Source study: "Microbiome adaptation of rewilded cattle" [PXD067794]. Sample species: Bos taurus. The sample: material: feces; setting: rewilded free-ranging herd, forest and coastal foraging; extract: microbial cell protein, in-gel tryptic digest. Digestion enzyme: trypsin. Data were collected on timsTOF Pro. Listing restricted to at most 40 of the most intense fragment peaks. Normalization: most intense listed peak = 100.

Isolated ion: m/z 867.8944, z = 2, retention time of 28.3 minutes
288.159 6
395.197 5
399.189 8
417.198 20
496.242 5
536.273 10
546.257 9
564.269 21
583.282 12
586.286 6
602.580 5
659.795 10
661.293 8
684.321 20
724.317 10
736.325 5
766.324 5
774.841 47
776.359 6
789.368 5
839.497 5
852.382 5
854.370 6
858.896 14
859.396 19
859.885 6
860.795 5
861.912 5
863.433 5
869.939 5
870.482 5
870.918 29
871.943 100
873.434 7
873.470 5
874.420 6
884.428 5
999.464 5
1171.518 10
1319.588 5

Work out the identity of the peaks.
288.159 b3 | 395.197 y3 | 399.189 b4-H2O | 417.198 b4 | 496.242 y4 | 536.273 a5 | 546.257 b5-H2O | 564.269 b5 | 583.282 y5 | 659.795 y12(2+) | 661.293 b6-H2O | 684.321 y6 | 724.317 y13(2+) | 736.325 b7 | 766.324 y14-NH3(2+) | 774.841 y14(2+) | 858.896 prec-H2O(2+) | 859.396 prec-H2O(2+) 13C | 884.428 y8 | 999.464 y9 | 1171.518 y11

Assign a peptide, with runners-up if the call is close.
SVTEFN[+0.9840]GDTVTSTM[+15.9949]TK [probable]

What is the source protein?
Fatty acid-binding protein, liver (FABP1, P80425), residues 100 to 115.

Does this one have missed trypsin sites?
Missed cleavages: none.

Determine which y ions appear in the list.
y3, y4, y5, y6, y8, y9, y11, y12, y13 and y14.